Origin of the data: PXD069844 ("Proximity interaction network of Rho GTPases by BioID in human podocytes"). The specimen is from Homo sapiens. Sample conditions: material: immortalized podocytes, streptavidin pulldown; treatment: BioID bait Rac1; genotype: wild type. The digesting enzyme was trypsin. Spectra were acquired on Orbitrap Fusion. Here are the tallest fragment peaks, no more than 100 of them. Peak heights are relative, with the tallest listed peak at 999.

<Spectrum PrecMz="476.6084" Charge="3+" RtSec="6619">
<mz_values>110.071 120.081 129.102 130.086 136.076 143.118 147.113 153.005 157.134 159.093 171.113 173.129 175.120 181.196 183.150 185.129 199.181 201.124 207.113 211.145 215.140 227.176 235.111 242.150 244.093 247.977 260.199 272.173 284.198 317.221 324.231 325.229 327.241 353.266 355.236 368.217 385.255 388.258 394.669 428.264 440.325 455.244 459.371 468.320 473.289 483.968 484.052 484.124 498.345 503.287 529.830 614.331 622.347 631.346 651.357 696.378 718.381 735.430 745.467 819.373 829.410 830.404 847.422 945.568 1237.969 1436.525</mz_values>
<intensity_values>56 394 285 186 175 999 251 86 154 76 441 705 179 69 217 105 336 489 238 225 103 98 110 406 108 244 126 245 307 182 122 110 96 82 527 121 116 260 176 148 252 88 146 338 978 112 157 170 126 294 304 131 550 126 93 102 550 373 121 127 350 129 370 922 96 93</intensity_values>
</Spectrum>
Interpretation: ILGLAIESQDAGIK (confidence 98%)
Molecular formula: C63H110N16O21; Calculated mass: 1426.8031 Da; Share of listed intensity explained: 33%; Backbone bonds with an ion: 11 of 13; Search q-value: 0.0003; From protein: Synaptosomal-associated protein 23 (SNAP23, O00161); Protein positions: 27-40; Organism: Homo sapiens
Fragment assignments:
- 147.113: y1
- 260.199: y2
- 317.221: y3
- 388.258: y4
- 503.287: y5
- 631.346: y6
- 718.381: y7
- 847.422: y8
- 227.176: b2
- 284.198: b3
- 468.320: b5
- 129.102: y1-H2O
- 130.086: y1-NH3
- 829.410: y8-H2O
- 830.404: y8-NH3
- 199.181: a2
- 440.325: a5
- 242.150: int GLA
- 244.093: int DAG
- 355.236: int LGLA